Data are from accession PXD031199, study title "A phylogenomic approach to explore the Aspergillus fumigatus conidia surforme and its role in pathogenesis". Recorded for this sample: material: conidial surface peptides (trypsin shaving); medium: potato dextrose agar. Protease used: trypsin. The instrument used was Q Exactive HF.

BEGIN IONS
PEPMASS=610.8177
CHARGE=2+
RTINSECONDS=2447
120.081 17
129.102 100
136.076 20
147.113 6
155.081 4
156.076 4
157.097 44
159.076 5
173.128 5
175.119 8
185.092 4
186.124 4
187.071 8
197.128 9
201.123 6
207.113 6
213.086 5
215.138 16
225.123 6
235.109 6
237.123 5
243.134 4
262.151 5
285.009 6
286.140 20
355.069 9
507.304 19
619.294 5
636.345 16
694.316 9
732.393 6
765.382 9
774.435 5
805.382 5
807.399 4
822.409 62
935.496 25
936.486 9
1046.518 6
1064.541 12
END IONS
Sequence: GVELGEEFRGK, 0.99
PTMs: none
Chemical formula: C53H85N15O18
Monoisotopic mass: 1219.6197 Da
Precursor mass error: +0.9 ppm
Bonds covered: 7 of 10
Order not shown by the fragments: G1-V2, F8-G10
Peak assignments: {"120.081": "F immonium", "129.102": "a2", "147.113": "y1", "157.097": "b2", "159.076": "internal GE-CO", "186.124": "y2-H2O", "187.071": "internal GE", "215.138": "internal EL-CO", "225.123": "internal EL-H2O", "243.134": "internal EL", "286.140": "b3", "507.304": "y4", "636.345": "y5", "765.382": "y6", "805.382": "y7-NH3", "822.409": "y7", "935.496": "y8", "1046.518": "y9-H2O", "1064.541": "y9"}